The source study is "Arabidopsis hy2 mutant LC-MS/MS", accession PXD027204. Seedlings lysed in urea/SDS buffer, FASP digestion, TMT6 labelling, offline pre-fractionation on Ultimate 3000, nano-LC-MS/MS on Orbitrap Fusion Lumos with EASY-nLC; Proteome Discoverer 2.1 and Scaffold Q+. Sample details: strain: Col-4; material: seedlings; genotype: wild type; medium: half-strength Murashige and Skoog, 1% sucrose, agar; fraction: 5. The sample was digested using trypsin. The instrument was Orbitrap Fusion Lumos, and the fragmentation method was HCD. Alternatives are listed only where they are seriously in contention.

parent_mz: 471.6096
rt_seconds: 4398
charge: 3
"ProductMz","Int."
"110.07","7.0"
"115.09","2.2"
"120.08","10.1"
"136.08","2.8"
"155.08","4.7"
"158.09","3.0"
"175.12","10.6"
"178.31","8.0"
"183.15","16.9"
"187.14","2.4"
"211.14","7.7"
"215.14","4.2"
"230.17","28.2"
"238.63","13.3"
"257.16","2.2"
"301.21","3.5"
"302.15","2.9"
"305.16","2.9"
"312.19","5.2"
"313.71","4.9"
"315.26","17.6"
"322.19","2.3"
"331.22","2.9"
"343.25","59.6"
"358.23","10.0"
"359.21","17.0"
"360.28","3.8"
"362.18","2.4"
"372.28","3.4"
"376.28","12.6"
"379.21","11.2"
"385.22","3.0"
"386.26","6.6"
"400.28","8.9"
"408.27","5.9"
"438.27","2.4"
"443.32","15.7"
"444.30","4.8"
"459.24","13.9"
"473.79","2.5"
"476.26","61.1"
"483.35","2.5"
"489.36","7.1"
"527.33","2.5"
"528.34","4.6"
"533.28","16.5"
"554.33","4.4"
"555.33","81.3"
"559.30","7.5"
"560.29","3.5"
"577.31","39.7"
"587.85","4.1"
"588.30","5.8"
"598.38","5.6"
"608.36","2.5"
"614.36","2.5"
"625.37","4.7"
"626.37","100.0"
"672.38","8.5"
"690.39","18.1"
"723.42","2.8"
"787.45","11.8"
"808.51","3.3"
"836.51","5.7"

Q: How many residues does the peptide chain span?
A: Peptide length = 11 residues.

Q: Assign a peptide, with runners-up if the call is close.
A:
#1 (tmt)-LPDAPITPGFR, high, 99%

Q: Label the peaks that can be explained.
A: y1 175.12 | y2 322.19 | y3 379.21 | y4 476.26 | y4²⁺ 238.63 | y5 577.31 | y6 690.39 | y7 787.45 | b1 343.25 | b3 555.33 | b4 626.37 | b5 723.42 | b6 836.51 | y1-NH3 158.09 | y2-NH3 305.16 | y3-NH3 362.18 | y4-NH3 459.24 | y5-H2O 559.30 | y6-H2O 672.38 | y7-H2O²⁺ 385.22 | b4-H2O 608.36 | a1 315.26 | a4 598.38 | a6 808.51 | PG internal 155.08 | PI-CO internal 183.15 | IT-CO internal 187.14 | PI internal 211.14 | IT internal 215.14 | PGF internal 302.15 | PIT internal 312.19 | imm F 120.08 | intact tag 230.17

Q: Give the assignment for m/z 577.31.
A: m/z 577.31 is labelled y5, which refers to the last 5 residues (TPGFR), charge 1+.

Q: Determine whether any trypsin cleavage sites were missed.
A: None.

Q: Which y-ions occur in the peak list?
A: y1, y2, y3, y4, y5, y6 and y7.